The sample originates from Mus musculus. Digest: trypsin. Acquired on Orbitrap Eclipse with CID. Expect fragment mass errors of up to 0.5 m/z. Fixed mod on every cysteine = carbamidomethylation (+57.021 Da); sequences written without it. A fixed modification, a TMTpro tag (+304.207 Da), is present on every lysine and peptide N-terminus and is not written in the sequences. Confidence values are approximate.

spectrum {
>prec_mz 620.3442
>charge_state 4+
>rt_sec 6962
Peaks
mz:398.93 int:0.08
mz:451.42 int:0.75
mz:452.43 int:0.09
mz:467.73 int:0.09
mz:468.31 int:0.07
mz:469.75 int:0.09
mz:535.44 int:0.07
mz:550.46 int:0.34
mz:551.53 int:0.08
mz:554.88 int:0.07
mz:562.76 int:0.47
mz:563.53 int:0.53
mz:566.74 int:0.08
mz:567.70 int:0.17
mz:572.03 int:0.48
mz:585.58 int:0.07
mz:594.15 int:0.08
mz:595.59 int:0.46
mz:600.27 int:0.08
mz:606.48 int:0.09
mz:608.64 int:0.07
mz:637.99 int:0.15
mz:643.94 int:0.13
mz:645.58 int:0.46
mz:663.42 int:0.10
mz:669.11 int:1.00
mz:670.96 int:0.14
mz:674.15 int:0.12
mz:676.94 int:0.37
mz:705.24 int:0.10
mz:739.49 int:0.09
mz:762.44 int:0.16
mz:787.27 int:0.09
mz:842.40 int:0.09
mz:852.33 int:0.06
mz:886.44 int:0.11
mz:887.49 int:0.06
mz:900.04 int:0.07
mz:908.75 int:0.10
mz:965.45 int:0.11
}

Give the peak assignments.
y1+ = 451.42, y1+ isotope = 452.43, y2+ = 550.46, y2+ isotope = 551.53, y8++ = 566.74, b7++ = 572.03, y9++ = 595.59, b8++ = 645.58, y3+ = 663.42, y10++ = 669.11, b9++ = 674.15, y12++ = 762.44, y13++ = 842.40, b13++ = 852.33, b14++ = 908.75, b15++ = 965.45

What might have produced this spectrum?
LYNTCSVFGPDGSLLVK
Probability correct: 0.99
Could also be: nothing close

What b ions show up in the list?
b7, b8, b9, b13, b14 and b15.

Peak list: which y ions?
y1, y2, y3, y8, y9, y10, y12 and y13.

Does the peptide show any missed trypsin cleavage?
Count: 0.

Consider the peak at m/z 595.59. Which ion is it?
The ion y9++ accounts for m/z 595.59: the last 9 residues (GPDGSLLVK), charge 2+.